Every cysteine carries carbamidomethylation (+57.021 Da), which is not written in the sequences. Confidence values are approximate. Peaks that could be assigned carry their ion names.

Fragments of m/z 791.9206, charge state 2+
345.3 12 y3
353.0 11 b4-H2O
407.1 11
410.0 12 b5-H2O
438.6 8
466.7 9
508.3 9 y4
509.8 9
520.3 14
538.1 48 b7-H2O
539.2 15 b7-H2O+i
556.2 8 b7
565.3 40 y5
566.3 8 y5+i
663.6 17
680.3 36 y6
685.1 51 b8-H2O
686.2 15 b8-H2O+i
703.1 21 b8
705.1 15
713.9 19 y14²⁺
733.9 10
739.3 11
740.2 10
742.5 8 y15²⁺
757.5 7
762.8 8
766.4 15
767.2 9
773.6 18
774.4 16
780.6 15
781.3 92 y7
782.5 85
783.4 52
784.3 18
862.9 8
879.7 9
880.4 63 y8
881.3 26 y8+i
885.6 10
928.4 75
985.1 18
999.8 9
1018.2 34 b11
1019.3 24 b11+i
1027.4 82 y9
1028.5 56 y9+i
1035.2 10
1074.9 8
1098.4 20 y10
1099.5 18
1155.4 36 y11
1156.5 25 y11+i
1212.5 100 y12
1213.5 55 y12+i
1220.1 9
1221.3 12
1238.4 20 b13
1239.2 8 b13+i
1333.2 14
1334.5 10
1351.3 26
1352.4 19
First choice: VGTIGGAFVTDGYIGR, probability 99%
Modifications: none | Formula: C71H111N19O22 | Matched intensity: 61% | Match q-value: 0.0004 | Species: Trichococcus patagoniensis | Neutral mass: 1581.827 Da | Order taken from the database: T3-I4, I14-R16

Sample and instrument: Species: Trichococcus patagoniensis. Sample details: strain: DSM 18806T; material: cells; treatment: growth at 0 °C; extract: French press lysate, in-gel tryptic digest; fraction: gel slice b. The protease here was trypsin. Data were collected with CID fragmentation on LTQ Orbitrap. Low-resolution MS/MS; allow 0.5 m/z on fragment masses.